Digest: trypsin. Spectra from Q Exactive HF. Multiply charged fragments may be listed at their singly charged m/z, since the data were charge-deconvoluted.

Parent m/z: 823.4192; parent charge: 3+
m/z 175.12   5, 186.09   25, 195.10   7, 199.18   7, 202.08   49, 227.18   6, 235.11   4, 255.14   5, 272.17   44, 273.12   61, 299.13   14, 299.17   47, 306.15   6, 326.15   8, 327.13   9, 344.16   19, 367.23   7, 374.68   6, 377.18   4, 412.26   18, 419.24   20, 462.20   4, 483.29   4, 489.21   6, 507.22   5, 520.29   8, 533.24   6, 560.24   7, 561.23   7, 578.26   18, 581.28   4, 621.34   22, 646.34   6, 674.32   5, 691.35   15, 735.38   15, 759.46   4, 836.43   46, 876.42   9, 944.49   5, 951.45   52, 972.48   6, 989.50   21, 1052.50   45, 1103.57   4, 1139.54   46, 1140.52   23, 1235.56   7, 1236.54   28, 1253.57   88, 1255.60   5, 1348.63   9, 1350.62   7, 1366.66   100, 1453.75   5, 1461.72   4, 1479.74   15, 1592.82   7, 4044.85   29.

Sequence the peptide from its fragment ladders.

Since the precursor at m/z 823.4192 has charge 3+, its neutral mass is 2467.236 Da.

y ions, from the C-terminus, starting at water plus a proton (19.018):
y1 175.12: +156.10 = R
y2 272.17: +97.05 = P
y3 419.24: +147.07 = F
y4 520.29: +101.05 = T
y5 621.34: +101.05 = T
y6 735.38: +114.04 = N
y7 836.43: +101.05 = T
y8 951.45: +115.02 = D
y9 1052.50: +101.05 = T
y10 1139.54: +87.04 = S
y11 1253.57: +114.03 = N
y12 1366.66: +113.09 = L/I
y13 1479.74: +113.08 = L/I
y14 1592.82: +113.08 = L/I
From the end of the y ladder to the whole peptide (MH+): 875.42 = a stretch of undetermined residues

b-ion series, N-terminus onward, starting at 1.007 (a proton):
b2 202.08: +201.07 = a gap consistent with N + S
b3 273.12: +71.04 = A
b4 344.16: +71.04 = A
b5 507.22: +163.06 = Y
b6 578.26: +71.04 = A
b7 691.35: +113.09 = L/I
b9 876.42: +185.07 = a gap consistent with A + N, or G + Q
b10 989.50: +113.08 = L/I

Result: <gap 201.07>AAYAL<gap 185.07>LLLNSTDTNTTFPR, incomplete where a mass is shown. Each L may be isoleucine.

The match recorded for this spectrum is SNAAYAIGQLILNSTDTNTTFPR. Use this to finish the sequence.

Gap 201.07 -> SN (201.075)
Gap 185.07 -> GQ (185.080)
Total: 2467.234 Da calculated, 2467.236 Da from the precursor.

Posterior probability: 0.99
Peak assignments: 175.12: y1, 186.09: internal NA, 199.18: internal LI-CO, 202.08: b2, 227.18: internal LI, 235.11: internal AY, 255.14: y2-NH3, 272.17: y2, 273.12: b3, 299.17: internal IGQ, 306.15: internal AAY, 326.15: b4-H2O, 327.13: b4-NH3, 344.16: b4, 377.18: internal AAYA, 412.26: internal IGQL, 419.24: y3, 489.21: b5-H2O, 507.22: b5, 520.29: y4, 560.24: b6-H2O, 561.23: b6-NH3, 578.26: b6, 621.34: y5, 674.32: b7-NH3, 691.35: b7, 735.38: y6, 836.43: y7, 876.42: b9, 951.45: y8, 972.48: b10-NH3, 989.50: b10, 1052.50: y9, 1139.54: y10, 1235.56: y11-H2O, 1236.54: y11-NH3, 1253.57: y11, 1348.63: y12-H2O, 1366.66: y12, 1461.72: y13-H2O, 1479.74: y13, 1592.82: y14